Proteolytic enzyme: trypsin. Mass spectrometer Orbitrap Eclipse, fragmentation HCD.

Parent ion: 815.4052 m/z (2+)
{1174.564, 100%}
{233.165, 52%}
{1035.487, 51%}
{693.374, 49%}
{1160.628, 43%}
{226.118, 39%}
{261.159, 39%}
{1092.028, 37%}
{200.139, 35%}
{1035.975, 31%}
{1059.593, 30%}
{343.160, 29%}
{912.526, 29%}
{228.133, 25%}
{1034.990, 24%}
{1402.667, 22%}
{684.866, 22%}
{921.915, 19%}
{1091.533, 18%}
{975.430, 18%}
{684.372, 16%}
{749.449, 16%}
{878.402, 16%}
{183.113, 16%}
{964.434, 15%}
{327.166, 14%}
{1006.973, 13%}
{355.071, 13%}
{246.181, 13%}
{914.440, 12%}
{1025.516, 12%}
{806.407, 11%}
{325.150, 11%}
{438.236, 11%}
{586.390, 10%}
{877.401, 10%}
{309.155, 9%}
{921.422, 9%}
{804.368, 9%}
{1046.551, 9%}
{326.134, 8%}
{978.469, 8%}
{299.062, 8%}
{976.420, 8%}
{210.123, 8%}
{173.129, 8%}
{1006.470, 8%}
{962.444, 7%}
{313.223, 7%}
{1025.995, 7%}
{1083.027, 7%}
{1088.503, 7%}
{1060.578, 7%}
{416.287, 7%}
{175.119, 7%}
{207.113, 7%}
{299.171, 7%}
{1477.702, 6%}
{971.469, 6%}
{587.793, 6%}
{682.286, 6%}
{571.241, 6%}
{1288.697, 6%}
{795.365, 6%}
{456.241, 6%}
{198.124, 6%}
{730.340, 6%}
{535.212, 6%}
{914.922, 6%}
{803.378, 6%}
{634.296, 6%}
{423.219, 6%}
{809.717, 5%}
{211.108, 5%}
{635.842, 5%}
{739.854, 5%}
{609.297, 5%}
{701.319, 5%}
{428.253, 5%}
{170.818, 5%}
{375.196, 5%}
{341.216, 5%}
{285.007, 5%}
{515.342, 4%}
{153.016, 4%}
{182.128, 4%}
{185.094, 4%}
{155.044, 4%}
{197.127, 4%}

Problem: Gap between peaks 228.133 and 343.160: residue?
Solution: Gap 115.027: aspartate (D), residue mass 115.027.

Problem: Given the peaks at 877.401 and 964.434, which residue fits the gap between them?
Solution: The two peaks differ by 87.033; this matches serine (S), residue mass 87.032.

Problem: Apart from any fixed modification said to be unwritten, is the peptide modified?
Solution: Yes; carbamidomethylation on C13.

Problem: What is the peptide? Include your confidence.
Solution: QVDIPLSGWAVEC(cam)R
Confidence in the match: 99%

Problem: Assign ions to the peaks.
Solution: 175.119 (y1) | 200.139 (a2) | 210.123 (b2-H2O) | 211.108 (b2-NH3) | 228.133 (b2) | 325.150 (b3-H2O) | 326.134 (b3-NH3) | 343.160 (b3) | 428.253 (a4) | 438.236 (b4-H2O) | 456.241 (b4) | 587.793 (y10 2+) | 634.296 (y5) | 806.407 (p-H2O 2+) | 877.401 (y7) | 964.434 (y8) | 1174.564 (y10) | 1402.667 (y12)
Probable second peptide in the scan: QVLGQMVIDEELLGDGHSYSPR, charge 3, m/z 815.07; its peaks: 341.216 (b3) | 609.297 (y5) | 803.378 (y7) | 975.430 (y9) | 1088.503 (y10)